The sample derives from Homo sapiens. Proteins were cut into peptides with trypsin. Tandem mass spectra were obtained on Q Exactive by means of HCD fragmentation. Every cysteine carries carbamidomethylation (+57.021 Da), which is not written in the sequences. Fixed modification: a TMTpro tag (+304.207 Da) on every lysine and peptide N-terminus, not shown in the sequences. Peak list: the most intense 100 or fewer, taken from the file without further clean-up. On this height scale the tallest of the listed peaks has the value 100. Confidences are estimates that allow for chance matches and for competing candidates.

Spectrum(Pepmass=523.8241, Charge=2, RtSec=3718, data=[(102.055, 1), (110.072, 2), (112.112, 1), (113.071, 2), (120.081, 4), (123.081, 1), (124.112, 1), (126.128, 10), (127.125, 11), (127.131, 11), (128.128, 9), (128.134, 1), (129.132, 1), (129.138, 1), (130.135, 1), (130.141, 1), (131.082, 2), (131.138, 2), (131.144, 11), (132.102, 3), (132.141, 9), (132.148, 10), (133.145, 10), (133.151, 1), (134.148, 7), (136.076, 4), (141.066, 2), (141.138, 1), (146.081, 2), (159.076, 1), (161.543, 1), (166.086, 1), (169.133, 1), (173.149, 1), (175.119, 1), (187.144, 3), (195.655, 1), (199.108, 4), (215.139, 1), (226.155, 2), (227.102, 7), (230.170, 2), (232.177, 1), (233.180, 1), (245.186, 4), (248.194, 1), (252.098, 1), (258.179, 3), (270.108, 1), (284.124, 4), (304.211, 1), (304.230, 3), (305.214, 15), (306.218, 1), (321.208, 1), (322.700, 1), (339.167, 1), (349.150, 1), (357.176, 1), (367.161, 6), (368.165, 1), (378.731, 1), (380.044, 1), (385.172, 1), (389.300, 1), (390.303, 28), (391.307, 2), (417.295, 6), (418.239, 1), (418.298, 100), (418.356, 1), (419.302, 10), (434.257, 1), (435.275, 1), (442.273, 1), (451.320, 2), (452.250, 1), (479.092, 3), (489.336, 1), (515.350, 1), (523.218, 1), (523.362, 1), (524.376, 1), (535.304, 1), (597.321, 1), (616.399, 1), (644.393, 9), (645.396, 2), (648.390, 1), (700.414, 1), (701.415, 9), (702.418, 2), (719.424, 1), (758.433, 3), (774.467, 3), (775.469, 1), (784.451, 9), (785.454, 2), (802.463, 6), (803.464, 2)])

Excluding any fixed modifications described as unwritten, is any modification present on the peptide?
No, none to report.

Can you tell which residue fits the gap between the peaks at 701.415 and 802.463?
Subtraction gives 101.048, which matches the residue mass of threonine (T) (101.048).

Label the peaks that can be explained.
m/z 102.06: imm. E
m/z 126.13: reporter
m/z 127.13: reporter
m/z 127.13: reporter
m/z 128.13: reporter
m/z 128.13: reporter
m/z 129.13: reporter
m/z 129.14: reporter
m/z 130.14: reporter
m/z 130.14: reporter
m/z 131.08: internal-GT-CO
m/z 131.14: reporter
m/z 131.14: reporter
m/z 132.14: reporter
m/z 132.15: reporter
m/z 133.15: reporter
m/z 133.15: reporter
m/z 134.15: reporter
m/z 141.07: internal-GT-H2O
m/z 159.08: internal-GT
m/z 187.14: internal-TI-CO
m/z 199.11: internal-PE-CO
m/z 215.14: internal-TI
m/z 227.10: internal-PE
m/z 245.19: y2
m/z 284.12: internal-PEG
m/z 305.21: intact tag
m/z 306.22: intact tag M+1
m/z 385.17: internal-PEGT
m/z 390.30: a1
m/z 391.31: a1 M+1
m/z 418.30: b1
m/z 419.30: b1 M+1
m/z 515.35: b2
m/z 616.40: a3
m/z 644.39: b3
m/z 645.40: b3 M+1
m/z 701.42: b4
m/z 702.42: b4 M+1
m/z 774.47: a5
m/z 775.47: a5 M+1
m/z 784.45: b5-H2O
m/z 785.45: b5-H2O M+1
m/z 802.46: b5
m/z 803.46: b5 M+1

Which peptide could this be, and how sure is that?
IPEGTIL - 85%

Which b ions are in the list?
b1, b2, b3, b4 and b5.

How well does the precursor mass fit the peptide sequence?
m/z (calc) = 523.8245; error = -0.7 ppm.

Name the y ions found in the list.
y2.